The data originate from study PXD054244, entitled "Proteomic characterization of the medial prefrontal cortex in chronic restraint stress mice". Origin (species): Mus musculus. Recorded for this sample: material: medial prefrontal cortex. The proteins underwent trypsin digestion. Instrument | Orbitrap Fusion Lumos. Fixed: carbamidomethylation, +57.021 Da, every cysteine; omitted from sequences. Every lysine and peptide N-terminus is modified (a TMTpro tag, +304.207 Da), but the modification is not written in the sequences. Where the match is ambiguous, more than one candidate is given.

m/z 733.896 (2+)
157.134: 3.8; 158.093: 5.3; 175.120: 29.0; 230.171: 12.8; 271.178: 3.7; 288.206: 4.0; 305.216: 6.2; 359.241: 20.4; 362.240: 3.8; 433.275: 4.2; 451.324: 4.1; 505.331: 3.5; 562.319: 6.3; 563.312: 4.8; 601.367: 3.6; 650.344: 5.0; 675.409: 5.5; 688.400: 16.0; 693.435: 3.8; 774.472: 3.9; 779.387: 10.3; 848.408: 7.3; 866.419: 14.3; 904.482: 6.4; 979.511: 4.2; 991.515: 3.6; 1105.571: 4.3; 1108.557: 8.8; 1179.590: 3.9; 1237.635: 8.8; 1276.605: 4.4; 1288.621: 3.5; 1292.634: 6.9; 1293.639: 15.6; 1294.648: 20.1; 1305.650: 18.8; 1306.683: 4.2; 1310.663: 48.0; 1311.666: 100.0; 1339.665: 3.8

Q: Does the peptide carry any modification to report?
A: No, none to report.

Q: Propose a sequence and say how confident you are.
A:
1) GNSSESIEAIR (confident)

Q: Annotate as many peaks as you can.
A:
y1-NH3: 158.093
y1: 175.120
y2-NH3: 271.178
y2: 288.206
intact tag: 305.216
y3: 359.241
b1: 362.240
b3: 563.312
y5: 601.367
b4: 650.344
y6: 688.400
b5: 779.387
b6-H2O: 848.408
b6: 866.419
y8: 904.482
b7: 979.511
y9: 991.515
y10: 1105.571
b8: 1108.557
b9: 1179.590

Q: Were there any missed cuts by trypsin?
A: No missed sites.

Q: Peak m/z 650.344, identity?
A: The signal at m/z 650.344 is annotated b4: the first 4 residues (GNSS), charge 1+.

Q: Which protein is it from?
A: Dynamin-like GTPase OPA1, mitochondrial (Opa1, P58281), residues 506 to 516; it is shared, with other genes numbering 1.

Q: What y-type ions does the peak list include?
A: y1, y2, y3, y5, y6, y8, y9 and y10.